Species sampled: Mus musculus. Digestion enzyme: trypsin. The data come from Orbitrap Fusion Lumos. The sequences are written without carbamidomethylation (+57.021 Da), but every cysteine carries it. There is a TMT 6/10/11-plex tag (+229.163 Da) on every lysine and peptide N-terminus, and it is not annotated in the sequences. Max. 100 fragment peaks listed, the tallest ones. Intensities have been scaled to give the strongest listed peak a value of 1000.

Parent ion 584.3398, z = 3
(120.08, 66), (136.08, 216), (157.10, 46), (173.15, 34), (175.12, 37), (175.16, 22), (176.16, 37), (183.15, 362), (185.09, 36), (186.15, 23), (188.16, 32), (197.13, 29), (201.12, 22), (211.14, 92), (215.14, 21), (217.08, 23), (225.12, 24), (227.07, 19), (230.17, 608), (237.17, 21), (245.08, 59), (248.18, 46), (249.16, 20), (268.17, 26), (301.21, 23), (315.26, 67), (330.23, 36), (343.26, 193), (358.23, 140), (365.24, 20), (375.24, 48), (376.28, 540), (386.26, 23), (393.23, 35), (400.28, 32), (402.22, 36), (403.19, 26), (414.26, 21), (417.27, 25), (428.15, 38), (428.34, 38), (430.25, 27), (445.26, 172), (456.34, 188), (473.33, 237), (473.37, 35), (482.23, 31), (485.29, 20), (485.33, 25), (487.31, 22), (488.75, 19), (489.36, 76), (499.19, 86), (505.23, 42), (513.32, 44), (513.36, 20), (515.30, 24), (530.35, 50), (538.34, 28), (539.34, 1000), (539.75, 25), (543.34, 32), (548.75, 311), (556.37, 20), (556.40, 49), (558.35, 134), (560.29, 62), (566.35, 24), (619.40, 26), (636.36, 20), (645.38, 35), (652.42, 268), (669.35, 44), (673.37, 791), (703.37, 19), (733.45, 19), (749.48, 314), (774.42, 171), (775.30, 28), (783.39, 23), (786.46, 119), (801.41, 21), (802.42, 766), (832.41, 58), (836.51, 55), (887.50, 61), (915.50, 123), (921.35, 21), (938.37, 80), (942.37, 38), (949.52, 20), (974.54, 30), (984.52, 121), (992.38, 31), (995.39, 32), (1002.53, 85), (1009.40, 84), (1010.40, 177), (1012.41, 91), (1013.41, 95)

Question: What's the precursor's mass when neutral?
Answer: The value is 1749.998 Da, the product of (m/z − 1.00728) and 3.

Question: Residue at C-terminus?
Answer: K = lysine.

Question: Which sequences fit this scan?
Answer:
  QSLDELSPIYK: very high, 99%

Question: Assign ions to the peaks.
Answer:
mz,ion
136.08,imm(Y)
157.10,int. SP-CO
183.15,int. PI-CO
185.09,int. SP
201.12,int. SL
211.14,int. PI
217.08,int. DE-CO
227.07,int. DE-H2O
230.17,cleaved tag
245.08,int. DE
330.23,a1
358.23,b1
375.24,y4++
376.28,y1
417.27,a2
445.26,b2
530.35,a3
539.34,y2
558.35,b3
645.38,a4
652.42,y3
673.37,b4
749.48,y4
774.42,a5
802.42,b5
836.51,y5
887.50,a6
915.50,b6
974.54,a7
984.52,b7-H2O
1002.53,b7